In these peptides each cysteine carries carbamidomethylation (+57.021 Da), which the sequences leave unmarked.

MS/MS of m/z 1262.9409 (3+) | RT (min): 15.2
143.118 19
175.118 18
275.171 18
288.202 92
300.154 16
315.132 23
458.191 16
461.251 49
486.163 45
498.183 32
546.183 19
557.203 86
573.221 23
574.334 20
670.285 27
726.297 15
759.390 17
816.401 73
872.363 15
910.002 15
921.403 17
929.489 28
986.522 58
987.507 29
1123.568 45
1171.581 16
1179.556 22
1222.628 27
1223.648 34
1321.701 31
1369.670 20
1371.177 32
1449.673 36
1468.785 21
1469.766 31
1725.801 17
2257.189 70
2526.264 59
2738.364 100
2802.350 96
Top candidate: GIDDNLDEIPDGEM[Oxidation]PQVDHLVFVVHGIGPVCDLR
Estimated probability: 90%
Alternative assignments: -
Molecular formula: C164H256N44O55S2
Calculated mass: 3785.8029 Da
Matched intensity: 56%
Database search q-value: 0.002
Observed mass: 3785.801 Da
Interpreted peaks: a2 = 143.12; y1 = 175.12; y2 = 288.20; internal-IDDN = 458.19; b5-NH3 = 498.18; internal-PDGEM[Oxidation] = 546.18; b7-NH3 = 726.30; y6 = 759.39; y7 = 816.40; b8 = 872.36; y8 = 929.49; y9 = 986.52; y10 = 1123.57; y11 = 1222.63; y12 = 1321.70; y13 = 1468.79; y20 = 2257.19; y25-CH4SO = 2738.36; y25 = 2802.35

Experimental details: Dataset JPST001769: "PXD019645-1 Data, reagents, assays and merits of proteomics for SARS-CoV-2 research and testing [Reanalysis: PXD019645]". Digested with trypsin. The mass spectrometer used for acquisition was Orbitrap Fusion Lumos.